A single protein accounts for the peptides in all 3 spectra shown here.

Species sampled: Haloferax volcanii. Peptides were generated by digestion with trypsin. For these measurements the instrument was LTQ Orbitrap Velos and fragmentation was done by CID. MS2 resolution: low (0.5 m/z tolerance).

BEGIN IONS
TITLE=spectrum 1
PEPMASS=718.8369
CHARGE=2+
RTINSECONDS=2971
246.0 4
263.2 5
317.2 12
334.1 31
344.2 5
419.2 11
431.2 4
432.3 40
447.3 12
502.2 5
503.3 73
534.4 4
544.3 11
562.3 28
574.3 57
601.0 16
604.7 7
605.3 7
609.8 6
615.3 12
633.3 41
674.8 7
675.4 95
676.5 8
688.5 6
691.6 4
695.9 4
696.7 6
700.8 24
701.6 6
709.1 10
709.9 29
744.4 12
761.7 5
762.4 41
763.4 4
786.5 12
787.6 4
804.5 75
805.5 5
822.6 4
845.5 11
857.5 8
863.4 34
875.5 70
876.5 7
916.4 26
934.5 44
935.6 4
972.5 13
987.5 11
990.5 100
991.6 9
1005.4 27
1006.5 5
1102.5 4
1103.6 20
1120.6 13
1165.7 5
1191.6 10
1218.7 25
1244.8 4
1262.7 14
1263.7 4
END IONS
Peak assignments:
- y_10, 990.5
- y_7, 675.4
- y_8, 804.5
- y_5, 503.3
- y_9, 875.5
- y_6, 574.3
- b_9, 934.5
- b_7, 762.4
- b_6, 633.3
- y_4, 432.3
- b_8, 863.4
- b_3, 334.1
- prec-H2O(2+), 709.9
- b_5, 562.3
- b_10, 1005.4
- b_9-H2O, 916.4
- y_12, 1218.7
- y_11, 1103.6
- y_12-H2O(2+), 601.0
- b_13, 1262.7
- b_11, 1120.6
- y_10-H2O, 972.5
- b_4, 447.3
- b_7-H2O, 744.4
- y_8-H2O, 786.5
- y_3, 317.2
- b_6-H2O, 615.3
- b_10-H2O, 987.5
- b_5-H2O, 544.3
- b_8-H2O, 845.5
- b_12, 1191.6
- y_10 M+1, 991.6
- y_9-H2O, 857.5
- y_7 M+1, 676.5
- a_6, 605.3
- y_9 M+1, 876.5
- y_12(2+), 609.8
- y_8 M+1, 805.5
- b_10 M+1, 1006.5
- b_13 M+1, 1263.7
- b_7 M+1, 763.4
- y_8-H2O M+1, 787.6
- a_5, 534.4
- b_9 M+1, 935.6
- b_11-H2O, 1102.5
Call: AFDLDAETAADAAR 99%

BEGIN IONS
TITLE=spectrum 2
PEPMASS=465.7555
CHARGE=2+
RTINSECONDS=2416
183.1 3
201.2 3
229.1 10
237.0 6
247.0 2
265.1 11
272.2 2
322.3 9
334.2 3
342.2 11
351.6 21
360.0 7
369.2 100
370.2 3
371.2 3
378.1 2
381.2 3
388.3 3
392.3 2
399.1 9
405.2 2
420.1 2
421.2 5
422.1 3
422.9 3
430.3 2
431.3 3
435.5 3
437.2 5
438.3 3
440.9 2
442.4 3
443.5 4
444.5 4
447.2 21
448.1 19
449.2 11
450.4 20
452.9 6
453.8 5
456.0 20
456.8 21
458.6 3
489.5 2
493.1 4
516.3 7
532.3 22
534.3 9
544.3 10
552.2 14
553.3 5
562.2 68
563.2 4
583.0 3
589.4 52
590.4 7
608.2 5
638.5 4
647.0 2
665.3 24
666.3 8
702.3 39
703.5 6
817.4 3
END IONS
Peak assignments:
- y_3, 369.2
- b_5, 562.2
- y_5, 589.4
- y_6, 702.3
- y_4, 532.3
- prec-H2O(2+), 456.8
- y_6(2+), 351.6
- b_3, 342.2
- b_5-H2O, 544.3
- b_2, 229.1
- b_4, 399.1
- y_5 M+1, 590.4
- y_6 M+1, 703.5
- b_5 M+1, 563.2
- a_2, 201.2
- b_4-H2O, 381.2
- y_3 M+1, 370.2
- y_7, 817.4
- y_2, 272.2
Call: LDLGYPPR 99%

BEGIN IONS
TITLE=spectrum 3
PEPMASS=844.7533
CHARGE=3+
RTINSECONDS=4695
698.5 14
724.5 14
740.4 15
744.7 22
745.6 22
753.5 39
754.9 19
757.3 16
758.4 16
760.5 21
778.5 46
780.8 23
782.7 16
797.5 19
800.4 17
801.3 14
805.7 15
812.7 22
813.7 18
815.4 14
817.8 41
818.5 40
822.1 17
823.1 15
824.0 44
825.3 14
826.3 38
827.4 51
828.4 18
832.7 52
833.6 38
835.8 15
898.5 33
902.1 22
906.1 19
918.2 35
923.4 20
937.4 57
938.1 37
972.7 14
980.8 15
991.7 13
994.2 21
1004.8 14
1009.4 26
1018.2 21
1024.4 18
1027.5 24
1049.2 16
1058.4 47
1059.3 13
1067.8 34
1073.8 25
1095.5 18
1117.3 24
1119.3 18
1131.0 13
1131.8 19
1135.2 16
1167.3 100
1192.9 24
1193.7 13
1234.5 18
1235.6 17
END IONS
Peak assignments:
- y_14(2+), 817.8
- y_13(2+), 753.5
- y_16(2+), 918.2
- y_19(2+), 1067.8
- b_9, 898.5
- b_20(2+), 1073.8
- y_20(2+), 1117.3
- b_10, 1027.5
- y_18(2+), 1018.2
- y_6, 760.5
- y_7, 923.4
- b_8, 797.5
- b_15(2+), 754.9
- y_9, 1095.5
- y_8, 1024.4
- b_16(2+), 805.7
- b_7, 698.5
- b_21(2+), 1131.0
Call: DALVVEAVTEPTLVATYEEDDPR 99%

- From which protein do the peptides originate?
  IMP cyclohydrolase (purO, A0A8T5CWI1).

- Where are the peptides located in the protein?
  LDLGYPPR (78-85), DALVVEAVTEPTLVATYEEDDPR (124-146), AFDLDAETAADAAR (147-160).

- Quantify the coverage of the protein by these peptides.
  45 of 190 residues, which is 24%.